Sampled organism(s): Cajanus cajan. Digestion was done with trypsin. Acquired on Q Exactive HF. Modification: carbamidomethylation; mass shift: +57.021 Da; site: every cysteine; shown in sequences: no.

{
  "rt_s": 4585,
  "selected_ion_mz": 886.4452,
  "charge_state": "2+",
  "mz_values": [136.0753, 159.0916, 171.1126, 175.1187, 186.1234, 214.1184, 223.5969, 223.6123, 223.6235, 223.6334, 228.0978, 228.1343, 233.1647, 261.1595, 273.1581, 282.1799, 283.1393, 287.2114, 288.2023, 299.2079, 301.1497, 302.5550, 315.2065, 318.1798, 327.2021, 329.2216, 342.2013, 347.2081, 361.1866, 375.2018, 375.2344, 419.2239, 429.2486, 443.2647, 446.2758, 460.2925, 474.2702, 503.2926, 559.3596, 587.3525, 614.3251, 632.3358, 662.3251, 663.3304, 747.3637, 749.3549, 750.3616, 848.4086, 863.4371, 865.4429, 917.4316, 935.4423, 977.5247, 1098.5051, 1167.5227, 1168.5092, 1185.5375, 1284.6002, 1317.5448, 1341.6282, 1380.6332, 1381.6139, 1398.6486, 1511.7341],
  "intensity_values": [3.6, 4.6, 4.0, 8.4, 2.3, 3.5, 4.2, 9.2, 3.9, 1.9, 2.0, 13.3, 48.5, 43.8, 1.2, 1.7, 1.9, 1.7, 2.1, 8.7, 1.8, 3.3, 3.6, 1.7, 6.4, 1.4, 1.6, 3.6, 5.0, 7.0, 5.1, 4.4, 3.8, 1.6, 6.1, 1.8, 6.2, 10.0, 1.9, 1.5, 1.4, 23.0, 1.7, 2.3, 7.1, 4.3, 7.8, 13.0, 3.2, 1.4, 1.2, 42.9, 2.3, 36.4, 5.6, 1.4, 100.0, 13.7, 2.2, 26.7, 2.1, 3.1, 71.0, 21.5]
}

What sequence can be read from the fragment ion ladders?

Charge 2+ and m/z 886.4452 put the neutral mass of the precursor at 1770.876 Da.

y ladder as read from the C-terminus, with water plus a proton (19.018) as the base:
y1 175.1187: +156.1009 = R
y2 288.2023: +113.0836 = L/I
y3 375.2344: +87.0321 = S
y4 503.2926: +128.0582 = Q
y5 632.3358: +129.0432 = E
y6 747.3637: +115.0279 = D
y7 848.4086: +101.0449 = T
y8 935.4423: +87.0337 = S
y9 1098.5051: +163.0628 = Y
y10 1185.5375: +87.0324 = S
y11 1284.6002: +99.0627 = V
y12 1341.6282: +57.0280 = G
y13 1398.6486: +57.0204 = G
y14 1511.7341: +113.0855 = L/I
Gap between the last y ion and the whole peptide (MH+): 260.15 = tentatively F + L/I, order unknown

Stepping through the b ions from the N-terminus, beginning from a proton (1.007):
b2 261.1595: +260.1522 = tentatively F + L/I, order unknown
b? 587.3525: +326.1930 = an unassigned stretch

Partial sequence: [260.1522 Da]LGGVSYSTDEQSLR. Any L could be I.

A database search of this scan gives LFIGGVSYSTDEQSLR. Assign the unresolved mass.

LF accounts for the 260.1522 gap (calc. 260.152).
Peptide mass: 1770.879 Da (calculated).

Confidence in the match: 0.99
Explained peaks:
175.12 y1 +R
288.20 y2 +L
375.23 y3 +S
503.29 y4 +Q
632.34 y5 +E
747.36 y6 +D
848.41 y7 +T
935.44 y8 +S
1098.51 y9 +Y
1185.54 y10 +S
1284.60 y11 +V
1341.63 y12 +G
1398.65 y13 +G
1511.73 y14 +I
261.16 b2 +LF
587.35 b6
614.33 y5-18
917.43 y8-18
1167.52 y10-18
1168.51 y10-17
1381.61 y13-17
1380.63 b13-17
233.16 a2
559.36 a6
171.11 internal IG
214.12 internal GGV
228.13 internal IGG
301.15 internal GGVS
318.18 internal FIG
327.20 internal IGGV
375.20 internal FIGG
136.08 Y immonium